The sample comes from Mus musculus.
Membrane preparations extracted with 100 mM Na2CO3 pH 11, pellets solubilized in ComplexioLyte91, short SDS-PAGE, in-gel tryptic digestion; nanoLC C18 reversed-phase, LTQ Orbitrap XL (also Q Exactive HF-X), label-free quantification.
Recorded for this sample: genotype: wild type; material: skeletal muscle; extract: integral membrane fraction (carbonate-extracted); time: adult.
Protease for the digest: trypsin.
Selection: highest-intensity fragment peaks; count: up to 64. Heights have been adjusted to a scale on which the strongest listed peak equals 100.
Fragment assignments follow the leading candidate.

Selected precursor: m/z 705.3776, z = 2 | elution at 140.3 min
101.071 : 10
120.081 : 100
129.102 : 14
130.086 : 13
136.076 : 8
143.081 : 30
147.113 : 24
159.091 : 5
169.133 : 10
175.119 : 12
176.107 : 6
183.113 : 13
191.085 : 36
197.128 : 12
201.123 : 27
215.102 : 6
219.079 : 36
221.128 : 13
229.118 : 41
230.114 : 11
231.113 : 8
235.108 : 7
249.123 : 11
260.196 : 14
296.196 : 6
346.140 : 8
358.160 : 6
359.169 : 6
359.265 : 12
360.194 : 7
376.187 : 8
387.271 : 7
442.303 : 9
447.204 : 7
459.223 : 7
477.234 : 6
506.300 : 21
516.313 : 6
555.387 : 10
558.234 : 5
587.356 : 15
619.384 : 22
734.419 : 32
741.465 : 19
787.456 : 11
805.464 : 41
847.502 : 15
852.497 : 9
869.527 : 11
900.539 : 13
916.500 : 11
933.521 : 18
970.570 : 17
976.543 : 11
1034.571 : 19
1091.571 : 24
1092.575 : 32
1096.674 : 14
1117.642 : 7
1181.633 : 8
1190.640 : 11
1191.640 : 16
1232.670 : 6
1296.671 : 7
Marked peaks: 147.11 y1 | 260.20 y2 | 359.27 y3 | 506.30 y4 | 619.38 y5 | 805.46 y6 | 933.52 y7 | 1034.57 y8 | 1181.63 y9 | 1296.67 y10 | 229.12 b2 | 376.19 b3 | 477.23 b4 | 129.10 y1-H2O | 130.09 y1-NH3 | 442.30 y4-CH4SO | 555.39 y5-CH4SO | 741.47 y6-CH4SO | 869.53 y7-CH4SO | 916.50 y7-NH3 | 970.57 y8-CH4SO | 1117.64 y9-CH4SO | 1232.67 y10-CH4SO | 459.22 b4-H2O | 201.12 a2 | 221.13 FT-CO internal | 230.11 TQ internal | 231.11 FT-H2O internal | 249.12 FT internal | 360.19 LM(ox)V internal | 447.20 WLM(ox) internal | 101.07 imm Q | 120.08 imm F | 159.09 imm W
Best match: LDFTQWLM(ox)VLK (very strong, 99%)
Elemental formula: C67H104N14O17S
Monoisotopic mass: 1408.7425 Da
Mass error: -1.3 ppm
Bond coverage: 10 of 10
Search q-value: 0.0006
Protein: Sarcoplasmic/endoplasmic reticulum calcium ATPase 1 (Atp2a1, Q8R429)
Observed mass: 1408.741 Da
Cleavage: one end was not made by the enzyme